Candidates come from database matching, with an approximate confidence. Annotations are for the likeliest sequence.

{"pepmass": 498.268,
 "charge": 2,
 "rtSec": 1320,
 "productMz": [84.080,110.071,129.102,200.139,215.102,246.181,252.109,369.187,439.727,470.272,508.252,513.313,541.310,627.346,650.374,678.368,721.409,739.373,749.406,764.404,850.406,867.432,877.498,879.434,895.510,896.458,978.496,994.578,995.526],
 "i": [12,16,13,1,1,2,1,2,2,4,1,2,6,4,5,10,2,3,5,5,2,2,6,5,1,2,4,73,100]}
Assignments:
- prec, 995.526
- imm H, 110.071
- imm K-NH3, 84.080
- b7, 764.404
- b6, 627.346
- y7, 739.373
- y3, 369.187
- y8, 867.432
- y8-NH3, 850.406
- b8++, 439.727
- y2-NH3, 215.102
Interpretation: KQGEALHNV - medium, 75%; else KLAENAHNV - very low, 10%
More than one sequence is compatible with the scan.
Precursor neutral mass: 994.521 Da
Probably mixed in: RLAEAHAKV (2+, m/z 497.79): y2 246.181, b4 470.272, b5 541.310, b6 678.368, b7 749.406, b8 877.498

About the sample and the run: The sample was obtained from Homo sapiens. Recorded for this sample: run type: fraction series; strain: SK-N-MC expressing HLA-A*02:01; material: cells; health: Ewing sarcoma; treatment: untreated; extract: HLA class I peptides (bb7.2 immunoprecipitation); fraction: 10. Protease: none. Measurements were performed with Orbitrap Fusion as the instrument.